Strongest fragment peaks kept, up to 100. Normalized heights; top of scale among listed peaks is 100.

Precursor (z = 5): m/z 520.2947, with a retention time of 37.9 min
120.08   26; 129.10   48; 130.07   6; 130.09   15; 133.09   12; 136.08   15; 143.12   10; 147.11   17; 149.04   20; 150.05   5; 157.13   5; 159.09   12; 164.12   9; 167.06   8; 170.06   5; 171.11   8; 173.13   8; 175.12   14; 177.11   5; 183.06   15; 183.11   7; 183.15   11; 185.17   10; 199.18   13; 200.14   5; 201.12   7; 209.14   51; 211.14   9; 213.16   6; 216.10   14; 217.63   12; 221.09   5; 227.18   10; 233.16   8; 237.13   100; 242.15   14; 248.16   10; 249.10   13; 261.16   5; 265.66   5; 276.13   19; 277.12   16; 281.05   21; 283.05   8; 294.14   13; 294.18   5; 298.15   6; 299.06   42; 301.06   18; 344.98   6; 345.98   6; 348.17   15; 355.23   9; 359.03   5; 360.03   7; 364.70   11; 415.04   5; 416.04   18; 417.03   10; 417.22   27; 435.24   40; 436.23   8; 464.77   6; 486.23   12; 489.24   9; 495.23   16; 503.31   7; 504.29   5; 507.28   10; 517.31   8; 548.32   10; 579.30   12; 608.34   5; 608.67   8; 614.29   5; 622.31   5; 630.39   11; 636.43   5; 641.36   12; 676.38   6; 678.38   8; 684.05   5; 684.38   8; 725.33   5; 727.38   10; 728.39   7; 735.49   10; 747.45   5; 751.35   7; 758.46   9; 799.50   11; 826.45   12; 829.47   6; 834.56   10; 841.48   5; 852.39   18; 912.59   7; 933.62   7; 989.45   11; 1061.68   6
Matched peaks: 129.10: y1-H2O, 130.09: y1-NH3, 147.11: y1, 209.14: a2, 237.13: b2, 248.16: y2, 265.66: b5-H2O²⁺, 417.22: b4-H2O, 435.24: b4, 486.23: y9-H2O²⁺, 495.23: y9²⁺, 507.28: y5, 548.32: b5, 608.34: y17³⁺, 608.67: y17³⁺ M+1, 641.36: y18³⁺, 676.38: b6, 684.05: y19³⁺, 684.38: y19³⁺ M+1, 751.35: y7, 852.39: y8, 989.45: y9
Proposed sequence: HVPTLQVLRPGLVVVHTEDGTTTK, 99%
Elemental formula: C115H193N33O35; Mass error: +1.3 ppm; Matched intensity: 37%; Bond coverage: 11 of 23; Taxon: Mus musculus; Residues the ladder does not order: H1-V2, P3-T4, L8-V15, E18-D19, G20-T22

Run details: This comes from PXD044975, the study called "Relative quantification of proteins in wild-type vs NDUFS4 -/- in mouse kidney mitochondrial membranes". The biological source of the sample is Mus musculus. Kidney mitochondrial membranes (20 µg) digested with trypsin in 0.5% deoxycholate for 48 h; deoxycholate removed by ethyl acetate extraction; nano C18 reverse-phase LC, 84 min gradient; Q Exactive Plus, HCD top-10 DDA, label-free. Conditions of this sample: material: kidney mitochondrial membranes; genotype: wild type; health: healthy; time: age 4-5 weeks. Digested with trypsin. Fragmentation | HCD.